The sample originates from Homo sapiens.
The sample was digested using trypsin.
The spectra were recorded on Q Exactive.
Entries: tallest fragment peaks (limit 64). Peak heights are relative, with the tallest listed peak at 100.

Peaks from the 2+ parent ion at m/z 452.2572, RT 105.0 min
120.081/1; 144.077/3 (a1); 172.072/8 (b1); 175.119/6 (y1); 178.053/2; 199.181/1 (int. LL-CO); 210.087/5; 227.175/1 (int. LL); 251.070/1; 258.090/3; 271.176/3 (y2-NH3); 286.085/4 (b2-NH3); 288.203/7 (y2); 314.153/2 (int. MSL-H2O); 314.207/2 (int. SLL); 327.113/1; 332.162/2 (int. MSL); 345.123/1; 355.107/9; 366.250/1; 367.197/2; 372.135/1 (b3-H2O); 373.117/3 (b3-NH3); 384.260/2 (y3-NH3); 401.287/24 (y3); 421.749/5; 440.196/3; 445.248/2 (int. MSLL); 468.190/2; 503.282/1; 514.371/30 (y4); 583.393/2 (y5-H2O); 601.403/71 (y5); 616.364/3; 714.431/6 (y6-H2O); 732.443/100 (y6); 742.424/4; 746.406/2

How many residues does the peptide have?
7 residues in total.

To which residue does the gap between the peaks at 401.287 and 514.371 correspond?
Subtraction gives 113.084, which matches the residue mass of leucine or isoleucine (L/I) (113.084).

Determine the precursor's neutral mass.
The expression (m/z − 1.00728) × 2 evaluates to 902.500 Da.

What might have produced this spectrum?
- (+43.01)-QMSLLLR [highly likely, 85%]